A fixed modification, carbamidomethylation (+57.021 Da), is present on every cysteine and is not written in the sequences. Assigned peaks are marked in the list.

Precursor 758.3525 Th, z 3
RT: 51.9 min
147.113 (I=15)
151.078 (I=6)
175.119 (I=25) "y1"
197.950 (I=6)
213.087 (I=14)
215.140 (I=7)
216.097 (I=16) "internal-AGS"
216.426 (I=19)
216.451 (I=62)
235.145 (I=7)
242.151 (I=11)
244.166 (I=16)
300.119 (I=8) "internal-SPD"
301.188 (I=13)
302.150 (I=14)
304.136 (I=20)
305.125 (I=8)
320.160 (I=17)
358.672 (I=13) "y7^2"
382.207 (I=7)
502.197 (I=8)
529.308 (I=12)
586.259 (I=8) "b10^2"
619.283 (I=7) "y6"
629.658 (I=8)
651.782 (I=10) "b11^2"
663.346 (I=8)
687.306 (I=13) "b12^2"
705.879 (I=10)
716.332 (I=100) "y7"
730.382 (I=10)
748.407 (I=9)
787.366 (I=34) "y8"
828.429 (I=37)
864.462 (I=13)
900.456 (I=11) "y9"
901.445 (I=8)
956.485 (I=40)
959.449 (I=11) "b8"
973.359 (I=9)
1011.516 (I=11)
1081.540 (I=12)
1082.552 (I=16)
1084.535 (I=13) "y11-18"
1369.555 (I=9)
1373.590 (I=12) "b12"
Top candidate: ICANHYISPDMALAPNAGSDR (0.90)
PTMs: only the fixed ones
Calculated mass: 2272.0365 Da
Precursor mass error: -0.4 ppm
Bond coverage: 8 of 20
Protein's organism: Bos taurus
Precursor neutral mass: 2272.036 Da
Order taken from the database: I1-S8, P9-D10, N16-D20

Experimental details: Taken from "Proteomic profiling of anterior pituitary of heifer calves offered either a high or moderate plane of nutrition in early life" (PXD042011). Species of origin: Bos taurus. Recorded for this sample: material: anterior pituitary; treatment: high plane of nutrition; time: 21 weeks of age. The protease used was trypsin. Measured on Q Exactive HF (HCD).